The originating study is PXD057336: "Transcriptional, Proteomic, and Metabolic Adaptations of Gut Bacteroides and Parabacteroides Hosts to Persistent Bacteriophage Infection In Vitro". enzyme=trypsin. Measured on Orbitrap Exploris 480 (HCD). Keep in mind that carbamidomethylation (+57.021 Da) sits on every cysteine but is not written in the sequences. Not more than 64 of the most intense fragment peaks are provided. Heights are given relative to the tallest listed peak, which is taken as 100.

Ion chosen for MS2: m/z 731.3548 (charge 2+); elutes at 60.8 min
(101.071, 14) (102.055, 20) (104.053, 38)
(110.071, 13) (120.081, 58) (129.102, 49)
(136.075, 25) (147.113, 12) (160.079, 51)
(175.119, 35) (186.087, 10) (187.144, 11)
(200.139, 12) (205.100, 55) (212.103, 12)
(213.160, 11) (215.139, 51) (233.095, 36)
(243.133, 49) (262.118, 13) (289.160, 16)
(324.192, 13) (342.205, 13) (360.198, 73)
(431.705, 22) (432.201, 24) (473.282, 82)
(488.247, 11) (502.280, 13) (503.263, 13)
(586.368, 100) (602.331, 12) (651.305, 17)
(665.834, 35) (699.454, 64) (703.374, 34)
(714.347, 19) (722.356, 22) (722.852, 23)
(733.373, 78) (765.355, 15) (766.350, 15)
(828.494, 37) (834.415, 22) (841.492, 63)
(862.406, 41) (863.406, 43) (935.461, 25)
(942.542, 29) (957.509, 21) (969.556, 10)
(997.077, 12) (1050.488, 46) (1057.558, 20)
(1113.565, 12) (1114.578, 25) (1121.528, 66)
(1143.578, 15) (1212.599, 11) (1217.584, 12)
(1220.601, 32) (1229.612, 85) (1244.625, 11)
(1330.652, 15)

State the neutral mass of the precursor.
1460.695 Da. Working: subtract the proton mass 1.00728 from the m/z, then multiply by 2.

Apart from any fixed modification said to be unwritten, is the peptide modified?
Yes, it is modified: deamidation on N3.

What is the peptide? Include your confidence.
MTN[+0.9840]GDNEIIIANR
Posterior probability: 0.99

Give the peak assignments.
175.119 y1 +R
289.160 y2 +N
360.198 y3 +A
473.282 y4 +I
586.368 y5 +I
699.454 y6 +I
828.494 y7 +E
942.542 y8 +N
1057.558 y9 +D
1114.578 y10 +G
1229.612 y11 +N[+0.9840]
1330.652 y12 +T
665.834 y12²⁺
233.095 b2 +MT
205.100 a2
722.356 prec-H2O²⁺
186.087 internal AN
215.139 internal EI-CO
243.133 internal EI
102.055 immonium E
104.053 immonium M
722.852 prec-H2O²⁺ isotope

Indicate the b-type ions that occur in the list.
b2.

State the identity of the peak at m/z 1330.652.
The ion observed at m/z 1330.652 is y12. It represents the last 12 residues (TNGDNEIIIANR), charge 1+.